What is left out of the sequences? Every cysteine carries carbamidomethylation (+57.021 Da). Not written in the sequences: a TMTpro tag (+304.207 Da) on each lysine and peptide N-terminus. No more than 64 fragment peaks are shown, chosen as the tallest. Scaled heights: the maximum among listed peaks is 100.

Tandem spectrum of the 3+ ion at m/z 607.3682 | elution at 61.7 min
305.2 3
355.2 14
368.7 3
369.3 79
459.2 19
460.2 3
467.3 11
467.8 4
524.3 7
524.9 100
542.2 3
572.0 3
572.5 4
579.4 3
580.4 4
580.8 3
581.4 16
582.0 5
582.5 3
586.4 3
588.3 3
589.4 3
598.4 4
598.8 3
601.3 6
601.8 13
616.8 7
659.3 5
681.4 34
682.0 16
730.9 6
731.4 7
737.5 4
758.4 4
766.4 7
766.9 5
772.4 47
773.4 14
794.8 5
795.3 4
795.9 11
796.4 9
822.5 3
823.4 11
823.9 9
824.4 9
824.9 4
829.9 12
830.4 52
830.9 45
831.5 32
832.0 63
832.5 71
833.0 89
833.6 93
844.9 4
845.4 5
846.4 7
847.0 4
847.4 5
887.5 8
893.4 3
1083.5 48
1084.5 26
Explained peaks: 524.9 -> b4^2+ | 369.3 -> b1^2+ | 1083.5 -> y10 | 772.4 -> y7 | 681.4 -> b7^2+ | 1084.5 -> y10 isotope | 459.2 -> y4 | 581.4 -> b5^2+ | 773.4 -> y7 isotope | 601.8 -> parent-18^3+ | 467.3 -> b3^2+ | 823.4 -> b10^2+ | 887.5 -> y8 | 616.8 -> b6^2+ | 766.4 -> b9^2+ | 730.9 -> b8^2+ | 659.3 -> y6 | 737.5 -> b1 | 460.2 -> y4 isotope | 542.2 -> y10^2+ | 588.3 -> y5
Candidate sequences: {"KPVDLAEVANR": "99%"}
PTMs: only the fixed ones
Theoretical neutral mass: 1819.0813 Da
Mass error: +0.8 ppm
Explained intensity: 42%
Bonds covered: 9 of 10
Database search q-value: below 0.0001
Protein: histidine kinase (KY5_5992, A0A291QGS2)
Measured neutral mass: 1819.083 Da
Stretches of unproven order: P2-V3

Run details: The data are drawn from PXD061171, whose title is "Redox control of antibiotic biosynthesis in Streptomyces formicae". The sample material stems from Streptomyces formicae. Experimental condition: material: whole-cell biomass; medium: SFM agar; time: 5 days growth. Digestion: trypsin. The spectra come from Orbitrap Eclipse, and fragmentation was by CID. Expect fragment mass errors of up to 0.5 m/z.